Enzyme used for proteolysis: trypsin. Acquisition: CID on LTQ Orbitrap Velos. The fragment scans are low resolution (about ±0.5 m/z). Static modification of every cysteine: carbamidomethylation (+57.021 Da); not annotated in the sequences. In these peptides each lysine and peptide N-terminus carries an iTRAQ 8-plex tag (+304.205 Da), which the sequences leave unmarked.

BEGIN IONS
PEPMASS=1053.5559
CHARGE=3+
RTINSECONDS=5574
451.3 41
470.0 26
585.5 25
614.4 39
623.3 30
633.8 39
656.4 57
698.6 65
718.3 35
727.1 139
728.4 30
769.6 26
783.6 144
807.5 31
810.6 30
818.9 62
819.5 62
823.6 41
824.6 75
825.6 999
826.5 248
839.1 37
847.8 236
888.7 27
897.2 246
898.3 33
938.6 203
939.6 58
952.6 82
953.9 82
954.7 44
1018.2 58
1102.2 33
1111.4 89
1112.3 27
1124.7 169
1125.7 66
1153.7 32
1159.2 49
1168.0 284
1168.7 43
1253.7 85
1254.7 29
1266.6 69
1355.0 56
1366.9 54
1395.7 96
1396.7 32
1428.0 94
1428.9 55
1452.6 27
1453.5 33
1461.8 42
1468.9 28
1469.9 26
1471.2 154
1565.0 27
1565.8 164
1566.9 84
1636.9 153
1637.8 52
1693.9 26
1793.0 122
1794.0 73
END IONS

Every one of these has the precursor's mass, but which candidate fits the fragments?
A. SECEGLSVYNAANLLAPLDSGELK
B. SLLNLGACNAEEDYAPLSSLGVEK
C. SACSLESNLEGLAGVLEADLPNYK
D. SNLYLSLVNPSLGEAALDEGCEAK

Select C (SACSLESNLEGLAGVLEADLPNYK). b and y ion matches: 3 for A, 1 for B, 21 for C and 2 for D.

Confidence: 99%
Labelled peaks: 451.3 -> y1 | 614.4 -> y2 | 728.4 -> y3 | 825.6 -> y4 | 938.6 -> y5 | 470.0 -> y5++ | 1124.7 -> y7 | 1253.7 -> y8 | 1366.9 -> y9 | 1168.7 -> y19++ | 623.3 -> b3 | 823.6 -> b5 | 952.6 -> b6 | 1153.7 -> b8 | 1266.6 -> b9 | 1395.7 -> b10 | 727.1 -> b11++ | 1565.8 -> b12 | 783.6 -> b12++ | 1636.9 -> b13 | 1693.9 -> b14 | 847.8 -> b14++ | 1793.0 -> b15 | 897.2 -> b15++ | 1018.2 -> b17++ | 1111.4 -> b19++ | 1168.0 -> b20++ | 807.5 -> y4-H2O | 1102.2 -> b19-H2O++ | 826.5 -> y4 13C | 939.6 -> y5 13C | 1125.7 -> y7 13C | 1254.7 -> y8 13C | 1396.7 -> b10 13C | 1566.9 -> b12 13C | 1637.8 -> b13 13C | 1794.0 -> b15 13C